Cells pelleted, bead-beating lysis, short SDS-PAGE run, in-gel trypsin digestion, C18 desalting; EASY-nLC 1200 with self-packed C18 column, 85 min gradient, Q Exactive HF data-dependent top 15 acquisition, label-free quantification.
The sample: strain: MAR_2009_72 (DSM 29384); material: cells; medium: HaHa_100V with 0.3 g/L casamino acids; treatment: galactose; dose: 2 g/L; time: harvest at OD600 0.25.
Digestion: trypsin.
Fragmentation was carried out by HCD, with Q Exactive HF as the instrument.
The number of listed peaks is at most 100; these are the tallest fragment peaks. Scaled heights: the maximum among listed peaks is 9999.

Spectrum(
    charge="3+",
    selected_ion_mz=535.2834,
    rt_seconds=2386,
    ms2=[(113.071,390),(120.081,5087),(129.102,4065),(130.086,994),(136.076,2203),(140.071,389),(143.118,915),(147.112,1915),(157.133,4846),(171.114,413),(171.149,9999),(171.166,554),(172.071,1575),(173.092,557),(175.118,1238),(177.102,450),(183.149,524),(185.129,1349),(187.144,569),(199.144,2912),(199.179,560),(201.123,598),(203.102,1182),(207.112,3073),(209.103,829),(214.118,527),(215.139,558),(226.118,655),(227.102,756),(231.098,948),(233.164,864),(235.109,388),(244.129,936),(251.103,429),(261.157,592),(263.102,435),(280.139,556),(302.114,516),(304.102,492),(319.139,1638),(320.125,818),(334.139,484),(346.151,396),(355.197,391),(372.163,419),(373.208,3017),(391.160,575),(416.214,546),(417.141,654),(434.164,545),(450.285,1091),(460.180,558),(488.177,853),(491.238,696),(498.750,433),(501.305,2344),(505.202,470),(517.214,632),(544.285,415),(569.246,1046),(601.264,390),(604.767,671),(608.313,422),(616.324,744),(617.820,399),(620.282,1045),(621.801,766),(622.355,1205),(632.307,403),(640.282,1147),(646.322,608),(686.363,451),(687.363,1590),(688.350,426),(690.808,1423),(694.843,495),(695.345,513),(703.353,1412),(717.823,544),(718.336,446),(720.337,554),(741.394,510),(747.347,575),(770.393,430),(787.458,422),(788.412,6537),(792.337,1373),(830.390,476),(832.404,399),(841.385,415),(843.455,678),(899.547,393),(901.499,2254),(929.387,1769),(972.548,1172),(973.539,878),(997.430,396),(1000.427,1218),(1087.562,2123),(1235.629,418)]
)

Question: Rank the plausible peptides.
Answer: VVNGFDAITADKPEK - 0.99

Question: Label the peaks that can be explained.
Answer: 120.081 is imm(F), 129.102 is y1-H2O, 130.086 is y1-NH3, 147.112 is y1, 157.133 is internal AI-CO, 171.149 is a2, 172.071 is internal NG, 173.092 is internal TA, 185.129 is internal AI, 187.144 is internal IT-CO, 199.144 is b2, 214.118 is internal VN, 215.139 is internal IT, 227.102 is internal PE, 235.109 is internal FD-CO, 244.129 is internal DK, 263.102 is internal FD, 319.139 is internal NGF, 320.125 is internal GFD, 334.139 is internal FDA, 355.197 is y3-H2O, 373.208 is y3, 391.160 is internal GFDA, 416.214 is internal TADK, 434.164 is internal NGFD, 501.305 is y4, 544.285 is y10++, 616.324 is y5, 617.820 is y11++, 632.307 is b6, 646.322 is y12++, 687.363 is y6, 694.843 is y13-NH3++, 695.345 is y13-NH3++ M+1, 703.353 is b7, 770.393 is y7-H2O, 788.412 is y7, 901.499 is y8, 972.548 is y9, 1087.562 is y10

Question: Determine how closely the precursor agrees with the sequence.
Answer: Against the calculated m/z of 535.2824, the error is +1.9 ppm.

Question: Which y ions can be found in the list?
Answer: y1, y3, y4, y5, y6, y7, y8, y9, y10, y11 and y12.

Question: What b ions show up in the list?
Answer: b2, b6 and b7.